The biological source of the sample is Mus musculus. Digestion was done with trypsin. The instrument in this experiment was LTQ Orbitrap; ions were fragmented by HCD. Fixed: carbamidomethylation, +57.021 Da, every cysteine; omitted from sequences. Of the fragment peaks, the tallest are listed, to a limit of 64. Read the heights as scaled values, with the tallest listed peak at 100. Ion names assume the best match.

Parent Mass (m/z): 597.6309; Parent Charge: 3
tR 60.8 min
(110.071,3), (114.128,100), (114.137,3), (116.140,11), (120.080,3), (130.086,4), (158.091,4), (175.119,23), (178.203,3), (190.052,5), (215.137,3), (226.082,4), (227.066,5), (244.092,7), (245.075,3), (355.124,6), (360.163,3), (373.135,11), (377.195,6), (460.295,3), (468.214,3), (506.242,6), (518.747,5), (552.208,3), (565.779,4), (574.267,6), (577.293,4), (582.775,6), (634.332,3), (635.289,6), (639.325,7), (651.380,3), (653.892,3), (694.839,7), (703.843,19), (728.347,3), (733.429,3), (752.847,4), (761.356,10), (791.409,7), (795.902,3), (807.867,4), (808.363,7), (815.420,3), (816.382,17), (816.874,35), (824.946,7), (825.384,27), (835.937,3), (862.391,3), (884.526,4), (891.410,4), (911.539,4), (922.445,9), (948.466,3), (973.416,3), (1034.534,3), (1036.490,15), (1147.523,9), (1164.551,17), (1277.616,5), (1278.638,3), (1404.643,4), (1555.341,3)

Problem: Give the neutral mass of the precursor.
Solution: (m/z − 1.00728) × 3 = 1789.871 Da.

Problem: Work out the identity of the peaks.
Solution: 114.13 -> a1; 158.09 -> y1-NH3; 175.12 -> y1; 227.07 -> int. DE-H2O; 244.09 -> int. QD; 245.08 -> int. DE; 355.12 -> int. QDE-H2O; 360.16 -> y3-NH3; 373.14 -> int. QDE; 377.20 -> y3; 506.24 -> y4; 518.75 -> y8(2+); 574.27 -> y9-NH3(2+); 582.78 -> y9(2+); 634.33 -> b10-H2O(2+); 635.29 -> y5; 639.33 -> y10(2+); 694.84 -> y11-H2O(2+); 703.84 -> y11(2+); 752.85 -> y12-NH3(2+); 761.36 -> y12(2+); 791.41 -> y6; 816.38 -> y13-H2O(2+); 816.87 -> y13-NH3(2+); 825.38 -> y13(2+); 922.45 -> y7; 1036.49 -> y8; 1147.52 -> y9-NH3; 1164.55 -> y9; 1277.62 -> y10

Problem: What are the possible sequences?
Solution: [Dimethyl]-LQDEIQNMK[Dimethyl]EEMAR
How sure: 90%

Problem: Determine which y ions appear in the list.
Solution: y1, y3, y4, y5, y6, y7, y8, y9, y10, y11, y12 and y13.

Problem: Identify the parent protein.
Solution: Vimentin (Vim, P20152), residues 365 to 378.